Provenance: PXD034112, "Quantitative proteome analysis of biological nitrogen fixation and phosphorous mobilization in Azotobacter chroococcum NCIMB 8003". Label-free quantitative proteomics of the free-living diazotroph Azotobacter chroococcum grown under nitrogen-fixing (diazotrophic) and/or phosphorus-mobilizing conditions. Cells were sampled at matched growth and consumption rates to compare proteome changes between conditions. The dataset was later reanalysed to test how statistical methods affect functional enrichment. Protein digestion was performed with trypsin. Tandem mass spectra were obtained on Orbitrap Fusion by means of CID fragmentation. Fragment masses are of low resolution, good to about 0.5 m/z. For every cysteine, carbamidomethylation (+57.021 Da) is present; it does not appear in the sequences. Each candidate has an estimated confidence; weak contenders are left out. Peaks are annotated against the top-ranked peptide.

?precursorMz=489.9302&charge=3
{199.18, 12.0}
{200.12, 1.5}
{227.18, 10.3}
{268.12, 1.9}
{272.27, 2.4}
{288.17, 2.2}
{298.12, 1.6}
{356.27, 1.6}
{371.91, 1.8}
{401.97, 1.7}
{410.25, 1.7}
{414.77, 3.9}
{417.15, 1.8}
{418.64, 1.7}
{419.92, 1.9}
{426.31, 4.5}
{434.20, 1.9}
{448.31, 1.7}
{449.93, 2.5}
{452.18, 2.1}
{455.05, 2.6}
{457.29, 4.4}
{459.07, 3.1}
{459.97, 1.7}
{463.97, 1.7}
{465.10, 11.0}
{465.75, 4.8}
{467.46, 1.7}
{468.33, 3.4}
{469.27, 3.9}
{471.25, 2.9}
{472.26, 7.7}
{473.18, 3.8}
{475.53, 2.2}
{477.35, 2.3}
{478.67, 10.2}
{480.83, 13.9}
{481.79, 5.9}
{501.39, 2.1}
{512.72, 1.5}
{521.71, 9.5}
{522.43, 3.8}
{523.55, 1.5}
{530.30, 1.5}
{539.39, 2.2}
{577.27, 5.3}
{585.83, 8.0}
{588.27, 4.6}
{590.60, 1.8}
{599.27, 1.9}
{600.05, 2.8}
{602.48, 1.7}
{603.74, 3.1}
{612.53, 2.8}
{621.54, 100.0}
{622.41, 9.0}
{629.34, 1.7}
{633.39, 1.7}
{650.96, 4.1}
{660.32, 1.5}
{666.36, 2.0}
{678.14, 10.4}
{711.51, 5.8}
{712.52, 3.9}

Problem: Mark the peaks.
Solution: {"y8++": 465.10, "y9++": 521.71, "y10++": 585.83, "y11++": 621.54, "y12++": 678.14, "b2": 227.18, "b4": 426.31, "b5": 539.39, "b9++": 478.67, "a2": 199.18}

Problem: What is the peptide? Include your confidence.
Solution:
1. LLAQLGETEHSNR (0.99)

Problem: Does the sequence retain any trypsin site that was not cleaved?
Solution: There are none.

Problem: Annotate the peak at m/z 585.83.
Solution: That's y10++ at m/z 585.83, in other words the last 10 residues (QLGETEHSNR), charge 2+.